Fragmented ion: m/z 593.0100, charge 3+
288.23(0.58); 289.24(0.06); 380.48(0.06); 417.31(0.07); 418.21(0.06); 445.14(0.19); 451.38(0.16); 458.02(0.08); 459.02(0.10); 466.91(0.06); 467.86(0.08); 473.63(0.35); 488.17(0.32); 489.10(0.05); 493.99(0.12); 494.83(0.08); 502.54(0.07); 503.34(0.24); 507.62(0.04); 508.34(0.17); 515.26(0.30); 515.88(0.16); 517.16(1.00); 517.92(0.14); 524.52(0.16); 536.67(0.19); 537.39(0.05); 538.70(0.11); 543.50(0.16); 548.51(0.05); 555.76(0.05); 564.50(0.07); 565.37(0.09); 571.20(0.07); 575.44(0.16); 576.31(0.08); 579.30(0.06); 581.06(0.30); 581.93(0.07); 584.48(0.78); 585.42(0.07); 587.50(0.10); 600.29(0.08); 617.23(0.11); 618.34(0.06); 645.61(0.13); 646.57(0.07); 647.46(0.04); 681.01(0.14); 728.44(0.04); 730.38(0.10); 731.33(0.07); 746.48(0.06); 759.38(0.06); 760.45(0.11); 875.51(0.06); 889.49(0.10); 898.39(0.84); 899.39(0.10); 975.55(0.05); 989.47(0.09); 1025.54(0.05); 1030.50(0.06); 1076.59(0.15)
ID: [TMTpro]-LSSQITLLEAQNR
ID confidence: 90%
Modified residues: a TMTpro tag on the N-terminus
Calculated mass: 1776.0066 Da
Error: +0.9 ppm
Intensity explained: 28%
Cleavages seen: 5 of 12
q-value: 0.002
From protein: Golgin subfamily B member 1 (GOLGB1, Q14789)
Position in protein: 504-516
Organism: Homo sapiens
Observed mass: 1776.008 Da
Explained peaks: y(10)-H2O++ at 584.48, y(4)+ at 488.17, b(7)-H2O++ at 515.26, b(8)++ at 581.06, b(7)++ at 524.52, b(9)++ at 645.61, y(5)+ at 617.23, y(6)+ at 730.38, b(6)-H2O++ at 459.02, b(6)++ at 467.86, y(5)-NH3+ at 600.29, y(3)+ at 417.31, a(3)+ at 564.50, y(5)+ iso1 at 618.34, y(4)+ iso1 at 489.10

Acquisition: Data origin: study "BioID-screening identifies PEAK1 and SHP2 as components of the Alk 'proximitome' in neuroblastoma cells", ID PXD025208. Organism of origin: Homo sapiens. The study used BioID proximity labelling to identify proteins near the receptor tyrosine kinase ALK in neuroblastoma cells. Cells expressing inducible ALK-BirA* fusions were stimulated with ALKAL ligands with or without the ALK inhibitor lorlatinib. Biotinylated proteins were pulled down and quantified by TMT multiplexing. The proteins had been digested by trypsin. Acquired on Orbitrap Fusion Lumos with CID. Expect fragment mass errors of up to 0.5 m/z.